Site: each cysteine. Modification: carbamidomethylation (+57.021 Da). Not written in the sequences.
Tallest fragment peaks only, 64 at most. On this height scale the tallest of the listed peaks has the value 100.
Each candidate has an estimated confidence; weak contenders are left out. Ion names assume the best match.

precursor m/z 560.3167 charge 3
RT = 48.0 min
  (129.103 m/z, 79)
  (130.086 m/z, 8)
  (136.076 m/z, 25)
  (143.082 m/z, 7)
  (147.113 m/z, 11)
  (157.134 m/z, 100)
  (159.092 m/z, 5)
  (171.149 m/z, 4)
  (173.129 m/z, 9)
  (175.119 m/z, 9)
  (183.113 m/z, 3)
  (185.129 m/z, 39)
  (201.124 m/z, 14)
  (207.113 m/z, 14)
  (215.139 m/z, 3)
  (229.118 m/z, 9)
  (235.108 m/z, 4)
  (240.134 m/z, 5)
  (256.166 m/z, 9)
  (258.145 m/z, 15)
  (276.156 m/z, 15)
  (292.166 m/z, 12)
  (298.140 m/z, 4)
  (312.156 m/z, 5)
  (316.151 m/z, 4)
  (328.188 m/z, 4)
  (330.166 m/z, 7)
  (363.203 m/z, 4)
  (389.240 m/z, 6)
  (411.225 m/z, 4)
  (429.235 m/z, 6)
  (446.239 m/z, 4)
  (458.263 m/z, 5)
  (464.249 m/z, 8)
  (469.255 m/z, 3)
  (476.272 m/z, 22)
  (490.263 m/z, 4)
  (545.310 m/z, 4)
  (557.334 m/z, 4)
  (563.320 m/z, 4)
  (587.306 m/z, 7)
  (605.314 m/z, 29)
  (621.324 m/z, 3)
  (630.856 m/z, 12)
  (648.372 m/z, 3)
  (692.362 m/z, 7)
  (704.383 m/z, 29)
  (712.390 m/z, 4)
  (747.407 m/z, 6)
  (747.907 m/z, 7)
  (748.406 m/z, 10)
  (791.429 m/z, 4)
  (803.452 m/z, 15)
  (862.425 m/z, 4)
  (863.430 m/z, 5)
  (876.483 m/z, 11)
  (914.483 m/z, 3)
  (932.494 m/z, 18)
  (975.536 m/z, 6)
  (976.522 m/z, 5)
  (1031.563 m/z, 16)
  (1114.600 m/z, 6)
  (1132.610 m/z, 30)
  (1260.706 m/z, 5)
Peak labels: 129.103 is y(1)-H2O, 130.086 is y(1)-NH3, 136.076 is imm. Y, 147.113 is y(1), 157.134 is a(2), 173.129 is int. TV-CO, 183.113 is int. TV-H2O, 185.129 is b(2), 201.124 is int. TV, 207.113 is int. AY-CO, 229.118 is int. VE, 235.108 is int. AY, 256.166 is b(3), 258.145 is y(2)-H2O, 276.156 is y(2), 292.166 is int. YK, 298.140 is int. VES-H2O, 312.156 is int. TVE-H2O, 316.151 is int. VES, 328.188 is int. VEV, 330.166 is int. TVE, 363.203 is int. AYK, 389.240 is y(3), 429.235 is int. TVEV, 458.263 is y(4)-H2O, 464.249 is int. AYKT, 476.272 is y(4), 587.306 is y(5)-H2O, 605.314 is y(5), 630.856 is y(11) 2+, 648.372 is b(6), 704.383 is y(6), 712.390 is y(12) 2+, 747.907 is y(13) 2+, 748.406 is y(13) 2+ M+1, 803.452 is y(7), 876.483 is b(8), 914.483 is y(8)-H2O, 932.494 is y(8), 1031.563 is y(9), 1114.600 is y(10)-H2O, 1132.610 is y(10), 1260.706 is y(11)
Call: ALAYKTVEVVESIEK (very high)
Elemental formula: C76H127N17O25 | Mass error: +5.6 ppm | Share of listed intensity explained: 86% | Cleavages seen: 13 of 14 | Neutral mass: 1677.928 Da | Order not fixed by the main ion series: A1-L2

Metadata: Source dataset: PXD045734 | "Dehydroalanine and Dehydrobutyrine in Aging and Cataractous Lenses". This one is from Homo sapiens. Sample details: material: lens fiber cells; extract: urea-insoluble fraction; lens region: inner nucleus. Digestion protease: trypsin. The mass spectrometer used was Q Exactive, with HCD as the fragmentation method.